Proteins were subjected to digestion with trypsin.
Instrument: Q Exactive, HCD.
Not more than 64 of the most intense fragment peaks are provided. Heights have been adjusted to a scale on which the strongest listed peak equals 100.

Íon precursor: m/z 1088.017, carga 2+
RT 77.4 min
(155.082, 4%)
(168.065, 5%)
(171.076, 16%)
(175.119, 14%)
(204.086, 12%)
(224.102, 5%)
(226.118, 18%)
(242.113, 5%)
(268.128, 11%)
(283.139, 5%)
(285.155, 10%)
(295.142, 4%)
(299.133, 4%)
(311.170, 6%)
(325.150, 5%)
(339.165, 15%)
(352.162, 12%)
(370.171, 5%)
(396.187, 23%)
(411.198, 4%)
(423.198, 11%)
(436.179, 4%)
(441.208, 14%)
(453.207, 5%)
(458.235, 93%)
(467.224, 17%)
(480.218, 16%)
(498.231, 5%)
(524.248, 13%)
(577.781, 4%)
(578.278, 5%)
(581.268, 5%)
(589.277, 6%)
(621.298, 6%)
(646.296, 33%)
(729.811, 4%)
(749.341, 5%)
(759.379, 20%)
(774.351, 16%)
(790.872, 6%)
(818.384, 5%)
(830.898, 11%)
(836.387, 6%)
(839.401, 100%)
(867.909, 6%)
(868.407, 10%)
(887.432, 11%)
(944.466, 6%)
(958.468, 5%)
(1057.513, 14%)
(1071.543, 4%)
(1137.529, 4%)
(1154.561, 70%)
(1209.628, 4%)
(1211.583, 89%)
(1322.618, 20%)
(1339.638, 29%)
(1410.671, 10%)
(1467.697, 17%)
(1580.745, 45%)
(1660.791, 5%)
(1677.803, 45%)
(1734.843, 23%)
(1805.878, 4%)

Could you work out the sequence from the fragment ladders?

A precursor at m/z 1088.017 with charge 2+ means a neutral mass of 2174.019 Da.

Starting from water plus a proton (19.018), the y series reads from the C-terminus:
y1 175.119: +156.101 = R
y(n) 458.235: +283.116 = tentatively P + W, order unknown
y(n) 589.277: +131.042 = M
y(n) 646.296: +57.019 = G
y(n) 774.351: +128.055 = Q
y(n) 887.432: +113.081 = L/I
y(n) 944.466: +57.034 = G
y(n) 1057.513: +113.047 = P(+15.99)
y(n) 1154.561: +97.048 = P
y(n) 1211.583: +57.022 = G
y(n) 1339.638: +128.055 = Q
y(n) 1410.671: +71.033 = A
y(n) 1467.697: +57.026 = G
y(n) 1580.745: +113.048 = P(+15.99)
y(n) 1677.803: +97.058 = P
Remaining mass between the last y ion and MH+: 497.22 = a gap that this step does not resolve

We read the b series from the N-terminus, starting from a proton (1.007):
b(n) 370.171: +369.164 = a gap that this step does not resolve
b(n) 441.208: +71.037 = A
b(n) 498.231: +57.023 = G
b(n) 836.387: +338.156 = a gap that this step does not resolve

These steps get as far as {369.164}AGPP[Oxidation]GAQGPP[Oxidation]GLQGM{283.116}R, leaving the gaps open. Read L as L or I.

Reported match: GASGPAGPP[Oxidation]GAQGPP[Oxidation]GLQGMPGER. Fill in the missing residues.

369.164 = GASGP (calculated 369.165)
283.116 = PGE (calculated 283.117)
Total: 2174.017 Da calculated, 2174.019 Da from the precursor.

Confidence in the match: 0.90
Assigned peaks:
y(1): 175.12
y(4): 458.24
y(5): 589.28
y(6): 646.30
y(7): 774.35
y(8): 887.43
y(9): 944.47
y(10): 1057.51
y(11): 1154.56
y(12): 1211.58
y(13): 1339.64
y(14): 1410.67
y(15): 1467.70
y(16): 1580.75
y(16)^2+: 790.87
y(17): 1677.80
y(17)^2+: 839.40
y(18)^2+: 867.91
b(5): 370.17
b(6): 441.21
b(7): 498.23
b(11): 836.39
y(11)-NH3: 1137.53
y(13)-NH3: 1322.62
y(17)-NH3^2+: 830.90
b(5)-H2O: 352.16
b(6)-H2O: 423.20
b(7)-H2O: 480.22
b(11)-H2O: 818.38
internal GP: 155.08
internal P[Oxidation]G: 171.08
internal SGP-H2O: 224.10
internal GPA: 226.12
internal SGP: 242.11
internal GPP[Oxidation]: 268.13
internal QGP: 283.14
internal GPP[Oxidation]G: 325.15
internal AGPP[Oxidation]: 339.17
internal QGPP[Oxidation]: 396.19
internal PP[Oxidation]GAQ: 467.22
internal PP[Oxidation]GAQG: 524.25
y(18)^2+ M+1: 868.41